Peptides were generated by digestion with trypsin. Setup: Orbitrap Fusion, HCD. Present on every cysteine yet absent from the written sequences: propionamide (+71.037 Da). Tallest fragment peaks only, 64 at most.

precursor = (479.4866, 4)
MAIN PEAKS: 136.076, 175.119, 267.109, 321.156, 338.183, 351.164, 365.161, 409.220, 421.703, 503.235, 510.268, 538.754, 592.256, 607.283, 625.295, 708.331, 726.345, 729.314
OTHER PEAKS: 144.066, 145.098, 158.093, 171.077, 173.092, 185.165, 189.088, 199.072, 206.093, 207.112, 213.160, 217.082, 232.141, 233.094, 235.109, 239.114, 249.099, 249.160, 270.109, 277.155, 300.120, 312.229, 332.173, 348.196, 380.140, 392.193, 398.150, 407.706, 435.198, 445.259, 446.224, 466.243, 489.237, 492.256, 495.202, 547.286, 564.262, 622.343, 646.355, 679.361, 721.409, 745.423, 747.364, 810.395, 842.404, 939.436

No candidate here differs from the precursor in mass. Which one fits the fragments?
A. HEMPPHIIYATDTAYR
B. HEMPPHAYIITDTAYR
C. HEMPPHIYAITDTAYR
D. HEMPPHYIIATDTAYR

C fits best.

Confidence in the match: 99%
Fragment annotation:
m/z 136.08: immonium Y
m/z 145.10: internal TA-CO
m/z 158.09: y1-NH3+
m/z 173.09: internal TA
m/z 175.12: y1+
m/z 189.09: internal TD-CO
m/z 199.07: internal TD-H2O
m/z 207.11: internal YA-CO
m/z 217.08: internal TD
m/z 235.11: internal YA
m/z 239.11: a2+
m/z 249.10: b2-H2O+
m/z 249.16: internal IY-CO
m/z 267.11: b2+
m/z 277.16: internal IY
m/z 321.16: y2-NH3+
m/z 332.17: internal PPH
m/z 338.18: y2+
m/z 365.16: b6++
m/z 380.14: b3-H2O+
m/z 392.19: y3-NH3+
m/z 398.15: b3+
m/z 409.22: y3+
m/z 421.70: b7++
m/z 445.26: internal PPHI
m/z 492.26: y4-H2O+
m/z 495.20: b4+
m/z 503.24: b8++
m/z 510.27: y4+
m/z 538.75: b9++
m/z 564.26: a5+
m/z 592.26: b5+
m/z 607.28: y5-H2O+
m/z 625.30: y5+
m/z 679.36: internal PPHIYA
m/z 708.33: y6-H2O+
m/z 726.35: y6+
m/z 729.31: b6+
m/z 842.40: b7+